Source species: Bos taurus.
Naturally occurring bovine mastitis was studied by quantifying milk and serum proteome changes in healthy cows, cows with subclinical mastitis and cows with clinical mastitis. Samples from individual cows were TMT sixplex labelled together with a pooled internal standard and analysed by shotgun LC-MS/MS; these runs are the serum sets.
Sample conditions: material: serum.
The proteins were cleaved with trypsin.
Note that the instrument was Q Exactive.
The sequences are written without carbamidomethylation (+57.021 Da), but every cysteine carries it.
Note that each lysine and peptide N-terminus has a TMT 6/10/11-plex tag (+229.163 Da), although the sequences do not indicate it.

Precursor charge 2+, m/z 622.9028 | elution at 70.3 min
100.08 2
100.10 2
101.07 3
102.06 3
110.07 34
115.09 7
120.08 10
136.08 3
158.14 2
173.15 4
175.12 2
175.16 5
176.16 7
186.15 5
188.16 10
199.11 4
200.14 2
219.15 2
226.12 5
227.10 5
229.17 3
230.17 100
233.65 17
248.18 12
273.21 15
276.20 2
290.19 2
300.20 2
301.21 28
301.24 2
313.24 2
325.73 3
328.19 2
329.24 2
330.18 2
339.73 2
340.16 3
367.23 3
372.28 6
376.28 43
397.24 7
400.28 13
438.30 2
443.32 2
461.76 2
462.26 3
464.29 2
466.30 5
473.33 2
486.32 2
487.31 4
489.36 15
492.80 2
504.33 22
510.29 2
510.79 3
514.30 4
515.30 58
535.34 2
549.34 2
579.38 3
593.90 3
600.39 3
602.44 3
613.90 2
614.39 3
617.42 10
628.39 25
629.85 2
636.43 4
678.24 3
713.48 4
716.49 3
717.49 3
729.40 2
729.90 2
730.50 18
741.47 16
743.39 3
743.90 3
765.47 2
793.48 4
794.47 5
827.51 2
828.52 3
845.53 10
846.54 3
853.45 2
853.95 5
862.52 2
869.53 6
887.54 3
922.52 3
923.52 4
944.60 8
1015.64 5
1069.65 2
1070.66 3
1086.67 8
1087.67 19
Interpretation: AVDLIQK (firm, 99%)
Mods: only the fixed ones; Error: +0.4 ppm; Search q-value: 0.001
Peaks accounted for: 376.28 [y1], 504.33 [y2], 617.42 [y3], 730.50 [y4], 845.53 [y5], 944.60 [y6], 301.21 [b1], 400.28 [b2], 515.30 [b3], 628.39 [b4], 741.47 [b5], 869.53 [b6], 486.32 [y2-H2O], 600.39 [y3-NH3], 713.48 [y4-NH3], 827.51 [y5-H2O], 464.29 [y6-NH3++], 273.21 [a1], 372.28 [a2], 487.31 [a3], 613.90 [parent-H2O++], 614.39 [parent-NH3++], 328.19 [VDL internal], 101.07 [immonium Q], 230.17 [intact tag]